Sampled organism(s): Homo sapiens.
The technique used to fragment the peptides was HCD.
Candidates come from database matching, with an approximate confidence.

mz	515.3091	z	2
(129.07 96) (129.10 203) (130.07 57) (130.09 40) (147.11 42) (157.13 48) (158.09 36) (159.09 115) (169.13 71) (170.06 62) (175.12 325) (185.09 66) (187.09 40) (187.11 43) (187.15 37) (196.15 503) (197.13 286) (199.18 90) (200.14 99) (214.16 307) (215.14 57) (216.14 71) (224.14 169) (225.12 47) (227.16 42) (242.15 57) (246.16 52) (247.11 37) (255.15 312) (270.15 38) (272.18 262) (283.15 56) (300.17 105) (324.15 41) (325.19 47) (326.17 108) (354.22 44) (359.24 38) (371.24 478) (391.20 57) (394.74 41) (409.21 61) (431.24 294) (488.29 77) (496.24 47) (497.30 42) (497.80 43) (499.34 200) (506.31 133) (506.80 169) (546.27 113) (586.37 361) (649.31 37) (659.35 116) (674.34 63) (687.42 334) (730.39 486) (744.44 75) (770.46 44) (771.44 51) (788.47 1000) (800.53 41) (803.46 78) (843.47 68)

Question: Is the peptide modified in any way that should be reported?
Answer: None.

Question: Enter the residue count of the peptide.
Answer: Its length is 9 residues.

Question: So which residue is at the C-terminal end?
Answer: Arginine [R].

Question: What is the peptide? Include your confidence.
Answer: {"QITTSKPVR": "99%"}

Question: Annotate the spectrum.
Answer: 175.12 y1; 371.24 y3; 499.34 y4; 586.37 y5; 687.42 y6; 788.47 y7; 394.74 y7^2+; 242.15 b2; 158.09 y1-17; 354.22 y3-17; 770.46 y7-18; 771.44 y7-17; 224.14 b2-18; 225.12 b2-17; 325.19 b3-18; 326.17 b3-17; 214.16 a2; 506.31 p-18^2+; 506.80 p-17^2+; 169.13 int. PV-28; 187.15 int. IT-28; 197.13 int. PV; 215.14 int. IT; 216.14 int. SK

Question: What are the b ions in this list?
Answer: b2.

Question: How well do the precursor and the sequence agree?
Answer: Against the calculated m/z of 515.3062, the error is +5.6 ppm.